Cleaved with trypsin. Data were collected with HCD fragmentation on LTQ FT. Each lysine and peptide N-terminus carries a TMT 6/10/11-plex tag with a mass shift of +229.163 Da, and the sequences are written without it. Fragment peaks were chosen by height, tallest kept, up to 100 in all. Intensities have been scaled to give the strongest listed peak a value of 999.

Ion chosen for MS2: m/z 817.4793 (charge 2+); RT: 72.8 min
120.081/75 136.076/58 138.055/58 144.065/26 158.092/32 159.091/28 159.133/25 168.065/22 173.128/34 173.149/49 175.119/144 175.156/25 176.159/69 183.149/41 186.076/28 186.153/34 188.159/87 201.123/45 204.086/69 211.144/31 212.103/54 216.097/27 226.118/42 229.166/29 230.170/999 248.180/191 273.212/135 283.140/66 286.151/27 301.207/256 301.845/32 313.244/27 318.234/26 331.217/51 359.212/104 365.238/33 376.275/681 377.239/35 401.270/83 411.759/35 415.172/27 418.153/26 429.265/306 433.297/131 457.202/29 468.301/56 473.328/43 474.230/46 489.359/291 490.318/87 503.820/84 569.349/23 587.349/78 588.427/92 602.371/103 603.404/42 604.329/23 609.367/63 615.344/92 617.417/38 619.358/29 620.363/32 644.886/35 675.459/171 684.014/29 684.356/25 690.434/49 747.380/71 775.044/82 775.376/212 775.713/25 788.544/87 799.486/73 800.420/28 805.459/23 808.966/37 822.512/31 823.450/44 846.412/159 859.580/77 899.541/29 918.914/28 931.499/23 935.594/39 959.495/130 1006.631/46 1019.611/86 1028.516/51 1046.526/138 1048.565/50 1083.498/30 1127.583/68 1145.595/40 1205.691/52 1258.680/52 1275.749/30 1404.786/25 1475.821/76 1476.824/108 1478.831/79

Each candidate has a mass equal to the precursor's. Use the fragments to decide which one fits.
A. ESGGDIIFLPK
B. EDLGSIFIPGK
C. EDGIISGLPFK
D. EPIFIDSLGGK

Choice D, EPIFIDSLGGK. Count the b and y ions that match: 6 for A, 6 for B, 5 for C and 10 for D.

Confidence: confident
Assigned peaks: y1+ (376.28), y2+ (433.30), y3+ (490.32), y4+ (603.40), y5+ (690.43), y6+ (805.46), y10+ (1275.75), b1+ (359.21), b3+ (569.35), b10+ (1258.68), a1+ (331.22), parent-NH3++ (808.97), imm. F (120.08), intact tag (230.17)